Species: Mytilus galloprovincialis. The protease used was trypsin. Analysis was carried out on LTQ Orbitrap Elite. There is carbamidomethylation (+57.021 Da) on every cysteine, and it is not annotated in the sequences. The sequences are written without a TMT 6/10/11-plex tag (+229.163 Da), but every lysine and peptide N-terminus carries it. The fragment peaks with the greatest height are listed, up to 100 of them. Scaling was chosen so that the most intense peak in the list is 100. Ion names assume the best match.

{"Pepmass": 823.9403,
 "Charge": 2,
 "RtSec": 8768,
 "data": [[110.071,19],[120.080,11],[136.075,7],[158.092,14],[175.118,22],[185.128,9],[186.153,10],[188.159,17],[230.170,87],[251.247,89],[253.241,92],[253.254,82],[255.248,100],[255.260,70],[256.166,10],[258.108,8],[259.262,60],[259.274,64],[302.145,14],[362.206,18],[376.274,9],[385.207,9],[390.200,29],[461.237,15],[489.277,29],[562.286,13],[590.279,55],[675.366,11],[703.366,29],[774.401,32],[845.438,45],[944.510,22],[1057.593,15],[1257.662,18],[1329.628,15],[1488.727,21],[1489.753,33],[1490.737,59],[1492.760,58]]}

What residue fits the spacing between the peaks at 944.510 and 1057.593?
A residue mass of 113.084, that of leucine or isoleucine (L/I), matches the observed gap of 113.083.

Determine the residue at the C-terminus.
Arginine, written R.

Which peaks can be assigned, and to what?
175.12  y1
489.28  y5
944.51  y10
1057.59  y11
390.20  b1
461.24  b2
590.28  b3
703.37  b4
774.40  b5
845.44  b6
158.09  y1-NH3
302.15  y3-NH3
362.21  a1
562.29  a3
675.37  a4
256.17  internal IAA
258.11  internal AEG
385.21  internal AEIA
230.17  tag ion

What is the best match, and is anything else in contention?
CAEIAAIAEGLSGR - firm

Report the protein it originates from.
ATPase family AAA domain-containing protein 3A/B (MGAL_10B010588, A0A8B6FXI6), residues 145 to 158.